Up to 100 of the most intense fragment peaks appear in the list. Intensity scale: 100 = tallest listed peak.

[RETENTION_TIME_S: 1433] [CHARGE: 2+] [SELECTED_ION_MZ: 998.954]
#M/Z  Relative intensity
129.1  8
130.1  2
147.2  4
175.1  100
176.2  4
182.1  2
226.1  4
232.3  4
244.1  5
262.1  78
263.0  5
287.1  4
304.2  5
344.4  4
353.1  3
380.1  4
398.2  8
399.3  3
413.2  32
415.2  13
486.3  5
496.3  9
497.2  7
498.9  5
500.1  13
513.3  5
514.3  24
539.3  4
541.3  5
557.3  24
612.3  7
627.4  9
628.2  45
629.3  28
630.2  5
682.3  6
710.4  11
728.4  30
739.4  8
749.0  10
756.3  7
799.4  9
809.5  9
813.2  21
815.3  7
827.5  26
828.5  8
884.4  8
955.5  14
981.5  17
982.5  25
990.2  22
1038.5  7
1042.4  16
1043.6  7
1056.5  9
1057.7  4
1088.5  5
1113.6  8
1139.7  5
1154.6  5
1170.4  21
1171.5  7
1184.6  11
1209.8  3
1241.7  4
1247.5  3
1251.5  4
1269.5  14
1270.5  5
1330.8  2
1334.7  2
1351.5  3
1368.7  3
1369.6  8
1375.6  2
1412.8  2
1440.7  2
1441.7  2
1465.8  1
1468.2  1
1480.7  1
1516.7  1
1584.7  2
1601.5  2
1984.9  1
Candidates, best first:
* DGNKVDVVGATQGQAGSC(+47.98)SR (90%)
Modified residues: trioxidation on C18 | Formula: C76H129N27O34S | Monoisotopic mass: 1995.8916 Da | Bond coverage: 17 of 19 | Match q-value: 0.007 | Protein match: Eukaryotic translation initiation factor 4B (Eif4b, Q8BGD9) | Position in protein: 526-545 | Precursor neutral mass: 1995.893 Da | Residues whose order the peaks leave open: D1-N3
Ions assigned:
175.1 y1
262.1 y2
628.2 y6
413.2 y3
728.4 b7
629.3 b6
827.5 b8
557.3 y5
514.3 b5
990.2 parent-H2O++
1170.4 y12
813.2 y8
1042.4 y10
955.5 b10
1269.5 y13
415.2 b4
500.1 y4
1184.6 b12
710.4 b7-H2O
799.4 a8
496.3 b5-H2O
809.5 b8-H2O
1056.5 b11
828.5 b8 13C
398.2 b4-NH3
1369.6 b14
1113.6 y11
884.4 b9
756.3 y7
1043.6 y10 13C
1171.5 y12 13C
612.3 b6-NH3
1038.5 b11-H2O
244.1 y2-H2O
630.2 b6 13C
486.3 a5
1270.5 y13 13C
539.3 y5-H2O
1057.7 b11 13C
287.1 b3
1241.7 b13
1251.5 y13-H2O
1368.7 y14
1440.7 b15
1584.7 b17
1480.7 b16-NH3

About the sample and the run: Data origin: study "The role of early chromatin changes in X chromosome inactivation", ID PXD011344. The sample comes from Mus musculus. Experimental condition: strain: TX1072 female embryonic stem cell line or derived clone; material: embryonic stem cell nuclear extract; extract: anti-FLAG immunoprecipitation, on-bead digest. The digest was prepared with trypsin. Which instrument and fragmentation? Orbitrap Fusion and HCD. Fragments were measured at unit resolution, so match them within 0.5 m/z.